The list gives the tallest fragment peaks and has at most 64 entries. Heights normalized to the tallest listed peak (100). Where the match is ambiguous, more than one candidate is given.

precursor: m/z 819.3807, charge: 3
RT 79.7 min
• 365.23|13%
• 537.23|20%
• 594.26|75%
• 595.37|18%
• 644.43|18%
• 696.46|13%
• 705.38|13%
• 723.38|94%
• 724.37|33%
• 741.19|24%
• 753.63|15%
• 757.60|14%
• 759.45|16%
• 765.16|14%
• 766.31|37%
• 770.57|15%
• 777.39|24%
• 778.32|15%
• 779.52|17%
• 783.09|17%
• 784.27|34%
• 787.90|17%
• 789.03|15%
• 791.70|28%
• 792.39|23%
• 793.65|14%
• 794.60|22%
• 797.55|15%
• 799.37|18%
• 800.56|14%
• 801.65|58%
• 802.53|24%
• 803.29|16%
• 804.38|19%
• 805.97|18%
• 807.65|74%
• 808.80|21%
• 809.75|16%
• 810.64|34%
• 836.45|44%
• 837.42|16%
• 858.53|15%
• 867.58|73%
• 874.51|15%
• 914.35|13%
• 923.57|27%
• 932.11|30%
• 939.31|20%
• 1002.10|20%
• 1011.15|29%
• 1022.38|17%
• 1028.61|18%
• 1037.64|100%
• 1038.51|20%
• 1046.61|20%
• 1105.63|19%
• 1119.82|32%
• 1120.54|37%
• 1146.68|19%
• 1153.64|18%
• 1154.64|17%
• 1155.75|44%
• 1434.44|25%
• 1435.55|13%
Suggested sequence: VELGTGTTDANMDEWLEGTAFAK (confidence 90%)
Molecular formula: C106H162N26O39S; Theoretical neutral mass: 2455.1213 Da; Error: -0.4 ppm; Intensity explained: 52%; Bond coverage: 11 of 22; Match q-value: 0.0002; Order not shown by the fragments: V1-T8, A10-E14
Labelled peaks: 1037.64 [b20-H2O^2+], 723.38 [y7], 594.26 [y6], 867.58 [b16^2+], 1155.75 [b22^2+], 836.45 [y8], 810.64 [b15^2+], 724.37 [y7 iso1], 1119.82 [b21^2+], 932.11 [b17^2+], 1011.15 [b19^2+], 791.70 [y14^2+], 1434.44 [b14], 537.23 [y5], 1046.61 [b20^2+], 1002.10 [b19-H2O^2+], 1146.68 [b22-H2O^2+], 595.37 [y6 iso1], 644.43 [b13-H2O^2+], 1022.38 [y9], 837.42 [y8 iso1], 759.45 [b8], 858.53 [b16-H2O^2+], 874.51 [b9], 705.38 [y7-H2O], 365.23 [y3], 1435.55 [b14 iso1]

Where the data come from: Enzyme used for proteolysis: trypsin. The technique used to fragment the peptides was CID. The fragment scans are low resolution (about ±0.5 m/z).